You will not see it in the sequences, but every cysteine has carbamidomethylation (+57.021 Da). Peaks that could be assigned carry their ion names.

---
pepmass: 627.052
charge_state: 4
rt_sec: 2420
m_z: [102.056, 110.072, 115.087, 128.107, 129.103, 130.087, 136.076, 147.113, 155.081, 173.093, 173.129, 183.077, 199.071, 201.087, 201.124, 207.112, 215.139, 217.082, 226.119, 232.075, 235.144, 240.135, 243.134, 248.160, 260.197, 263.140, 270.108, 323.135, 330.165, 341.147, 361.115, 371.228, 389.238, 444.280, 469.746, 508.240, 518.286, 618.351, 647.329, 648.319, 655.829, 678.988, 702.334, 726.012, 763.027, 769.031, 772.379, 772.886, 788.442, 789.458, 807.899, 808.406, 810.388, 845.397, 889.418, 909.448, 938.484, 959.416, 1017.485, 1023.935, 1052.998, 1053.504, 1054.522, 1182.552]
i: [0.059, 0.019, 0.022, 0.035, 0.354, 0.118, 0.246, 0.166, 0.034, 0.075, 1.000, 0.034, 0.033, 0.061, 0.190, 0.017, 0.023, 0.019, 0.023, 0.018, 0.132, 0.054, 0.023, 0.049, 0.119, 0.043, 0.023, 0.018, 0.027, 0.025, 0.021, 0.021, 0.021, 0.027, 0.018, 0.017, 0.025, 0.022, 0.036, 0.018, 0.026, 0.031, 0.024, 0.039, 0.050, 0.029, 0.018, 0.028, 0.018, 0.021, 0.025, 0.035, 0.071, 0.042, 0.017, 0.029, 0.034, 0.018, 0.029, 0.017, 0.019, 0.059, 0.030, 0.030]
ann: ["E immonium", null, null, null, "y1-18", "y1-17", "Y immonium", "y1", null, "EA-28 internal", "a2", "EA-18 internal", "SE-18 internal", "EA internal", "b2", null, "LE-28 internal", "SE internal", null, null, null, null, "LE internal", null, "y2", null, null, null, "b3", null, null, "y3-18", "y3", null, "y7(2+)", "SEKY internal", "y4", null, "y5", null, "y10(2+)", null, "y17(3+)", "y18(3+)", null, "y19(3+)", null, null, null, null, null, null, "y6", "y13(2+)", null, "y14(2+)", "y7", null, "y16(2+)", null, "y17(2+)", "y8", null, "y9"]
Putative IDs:
- SLEAASEKYSEKEDKYEEEIK - firm
Modifications: none; Elemental formula: C108H169N25O43; Bonds covered: 16 of 20; Source protein: Tropomyosin alpha-4 chain (TPM4, P67936); Residues: 170-190; Measured neutral mass: 2504.179 Da

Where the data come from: Material from Homo sapiens was analysed. Sample details: material: breast tumor biopsy tissue; clinical group: breast adenocarcinoma. Protease: trypsin. The experiment used HCD for fragmentation.